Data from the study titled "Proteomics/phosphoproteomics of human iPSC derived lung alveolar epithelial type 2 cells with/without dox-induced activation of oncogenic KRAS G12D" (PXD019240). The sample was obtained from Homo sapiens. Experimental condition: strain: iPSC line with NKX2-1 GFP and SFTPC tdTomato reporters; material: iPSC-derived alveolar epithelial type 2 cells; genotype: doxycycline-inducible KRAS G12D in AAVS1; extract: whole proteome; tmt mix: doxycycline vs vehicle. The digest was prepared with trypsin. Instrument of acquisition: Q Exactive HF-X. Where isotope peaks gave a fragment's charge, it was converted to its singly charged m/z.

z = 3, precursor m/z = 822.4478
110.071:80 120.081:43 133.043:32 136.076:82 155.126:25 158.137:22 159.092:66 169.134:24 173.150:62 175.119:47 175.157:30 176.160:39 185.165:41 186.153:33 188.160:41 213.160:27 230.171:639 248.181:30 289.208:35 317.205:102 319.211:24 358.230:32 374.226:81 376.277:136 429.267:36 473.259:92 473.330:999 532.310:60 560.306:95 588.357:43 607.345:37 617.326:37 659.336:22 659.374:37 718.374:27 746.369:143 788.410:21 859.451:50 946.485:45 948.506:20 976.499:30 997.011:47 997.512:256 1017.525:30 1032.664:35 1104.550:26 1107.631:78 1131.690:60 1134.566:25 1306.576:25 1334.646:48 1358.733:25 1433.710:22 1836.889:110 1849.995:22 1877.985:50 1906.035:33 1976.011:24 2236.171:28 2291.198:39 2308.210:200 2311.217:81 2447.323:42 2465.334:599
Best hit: [TMT6plex]-SGWGELSASTEWK[TMT6plex]DPK[TMT6plex] [confident, 99%]
Calculated monoisotopic mass: 2464.3207 Da
Matched intensity: 64%
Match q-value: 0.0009
Protein match: Trinucleotide repeat-containing gene 6B protein (TNRC6B, Q9UPQ9)
Position in protein: 678-693
Residues the ladder does not order: T10-E11, W12-K13
Peak identities: 159.092 (immonium W), 230.171 (whole tag), 289.208 (a1), 317.205 (b1), 374.226 (b2), 376.277 (y1), 473.330 (y2), 532.310 (a3), 560.306 (b3), 588.357 (y3), 617.326 (b4), 659.374 (int. WK[TMT6plex]D), 718.374 (a5), 746.369 (b5), 859.451 (b6), 946.485 (b7), 997.011 (b14 2+), 1017.525 (b8), 1104.550 (b9), 1131.690 (y5), 1334.646 (b11), 1849.995 (a13), 1877.985 (b13), 1906.035 (y13), 2465.334 (parent)